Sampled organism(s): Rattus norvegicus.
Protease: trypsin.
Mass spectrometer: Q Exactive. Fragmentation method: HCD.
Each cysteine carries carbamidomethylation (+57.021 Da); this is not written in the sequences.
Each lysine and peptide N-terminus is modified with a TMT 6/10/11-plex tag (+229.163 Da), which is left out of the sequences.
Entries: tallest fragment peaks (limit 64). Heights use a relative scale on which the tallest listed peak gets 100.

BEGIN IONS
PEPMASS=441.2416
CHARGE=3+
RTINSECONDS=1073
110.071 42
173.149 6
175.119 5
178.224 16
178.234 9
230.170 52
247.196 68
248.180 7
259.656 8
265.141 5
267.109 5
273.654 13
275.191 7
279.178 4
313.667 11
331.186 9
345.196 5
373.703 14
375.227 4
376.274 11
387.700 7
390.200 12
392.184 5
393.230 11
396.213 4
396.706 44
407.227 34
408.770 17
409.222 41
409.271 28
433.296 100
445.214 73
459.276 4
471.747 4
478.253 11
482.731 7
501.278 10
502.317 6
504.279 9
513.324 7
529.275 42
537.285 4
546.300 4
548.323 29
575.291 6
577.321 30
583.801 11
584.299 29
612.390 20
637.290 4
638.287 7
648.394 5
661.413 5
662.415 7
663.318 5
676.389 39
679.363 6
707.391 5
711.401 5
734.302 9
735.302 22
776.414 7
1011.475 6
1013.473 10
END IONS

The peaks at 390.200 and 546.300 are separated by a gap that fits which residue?
The observed gap, 156.100, agrees with the residue mass of arginine (R), 156.101.

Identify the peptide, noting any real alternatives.
CRPMN(+0.98)GK (confidence 99%)

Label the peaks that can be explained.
{"230.170": "whole tag", "265.141": "b2-NH3 2+", "273.654": "b2 2+", "313.667": "b3-NH3 2+", "376.274": "y1", "387.700": "b4 2+", "390.200": "b1", "433.296": "y2", "445.214": "b5 2+", "529.275": "b2-NH3", "546.300": "b2", "548.323": "y3", "679.363": "y4", "776.414": "y5"}

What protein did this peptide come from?
Kinesin-like protein (Kif3b, A0ABK0LAF7), residues 16 to 22.

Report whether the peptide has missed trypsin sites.
There are none.